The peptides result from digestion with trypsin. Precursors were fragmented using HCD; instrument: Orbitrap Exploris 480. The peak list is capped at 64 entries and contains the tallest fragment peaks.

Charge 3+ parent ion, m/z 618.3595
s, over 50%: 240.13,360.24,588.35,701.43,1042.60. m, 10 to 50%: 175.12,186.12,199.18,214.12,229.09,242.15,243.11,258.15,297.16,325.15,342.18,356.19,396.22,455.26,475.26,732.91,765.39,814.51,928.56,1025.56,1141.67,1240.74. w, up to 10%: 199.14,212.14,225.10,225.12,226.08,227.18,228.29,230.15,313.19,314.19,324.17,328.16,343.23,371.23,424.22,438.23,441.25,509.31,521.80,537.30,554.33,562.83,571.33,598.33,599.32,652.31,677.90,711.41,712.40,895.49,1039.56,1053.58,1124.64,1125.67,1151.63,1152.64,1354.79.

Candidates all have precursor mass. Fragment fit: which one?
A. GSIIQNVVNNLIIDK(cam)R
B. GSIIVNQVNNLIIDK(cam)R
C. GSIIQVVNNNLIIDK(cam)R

A, which is GSIIQNVVNNLIIDK(cam)R.

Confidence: 0.90
Ions assigned: y1+ 175.12, y2+ 360.24, y3+ 475.26, y4+ 588.35, y5+ 701.43, y6+ 814.51, y7+ 928.56, y8+ 1042.60, y8++ 521.80, y9+ 1141.67, y9++ 571.33, y10+ 1240.74, y11+ 1354.79, y11++ 677.90, b3+ 258.15, b4+ 371.23, b7+ 712.40, b10+ 1039.56, b11+ 1152.64, y9-NH3+ 1124.64, y9-NH3++ 562.83, y12-H2O++ 732.91, b3-H2O+ 240.13, a3+ 230.15, a4+ 343.23, int(NV-CO) 186.12, int(VV) 199.14, int(II-CO) 199.18, int(NV) 214.12, int(II) 227.18, int(NN) 229.09, int(IQ) 242.15, int(QN) 243.11, int(NVV) 313.19, int(VNN) 328.16, int(QNV) 342.18, int(IQN) 356.19, int(QNVV) 441.25, int(IQNV) 455.26